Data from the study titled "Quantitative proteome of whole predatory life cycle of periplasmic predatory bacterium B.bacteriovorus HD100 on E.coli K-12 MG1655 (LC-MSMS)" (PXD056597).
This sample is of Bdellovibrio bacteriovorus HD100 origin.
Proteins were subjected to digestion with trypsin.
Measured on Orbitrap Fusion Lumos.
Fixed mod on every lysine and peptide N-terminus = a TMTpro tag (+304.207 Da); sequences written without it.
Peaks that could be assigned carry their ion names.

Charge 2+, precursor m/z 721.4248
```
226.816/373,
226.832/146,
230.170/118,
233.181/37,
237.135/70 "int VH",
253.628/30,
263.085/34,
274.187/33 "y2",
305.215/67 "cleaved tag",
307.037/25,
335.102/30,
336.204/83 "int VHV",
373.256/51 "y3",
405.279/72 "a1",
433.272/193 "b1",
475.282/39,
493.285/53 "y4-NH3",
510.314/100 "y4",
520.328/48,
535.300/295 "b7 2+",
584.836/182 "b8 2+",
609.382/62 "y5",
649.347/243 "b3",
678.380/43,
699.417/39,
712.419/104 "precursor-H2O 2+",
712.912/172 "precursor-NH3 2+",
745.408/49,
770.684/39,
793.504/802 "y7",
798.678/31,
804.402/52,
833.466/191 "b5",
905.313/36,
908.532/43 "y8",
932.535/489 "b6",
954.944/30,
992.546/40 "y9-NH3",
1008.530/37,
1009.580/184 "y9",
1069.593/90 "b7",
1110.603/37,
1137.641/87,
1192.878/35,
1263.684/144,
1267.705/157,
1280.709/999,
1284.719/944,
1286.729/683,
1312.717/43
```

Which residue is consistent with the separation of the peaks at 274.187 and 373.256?
The spacing comes out at 99.069. That corresponds to valine (V), residue mass 99.068.

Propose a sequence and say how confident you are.
1. QTDAIVHVVR (99%)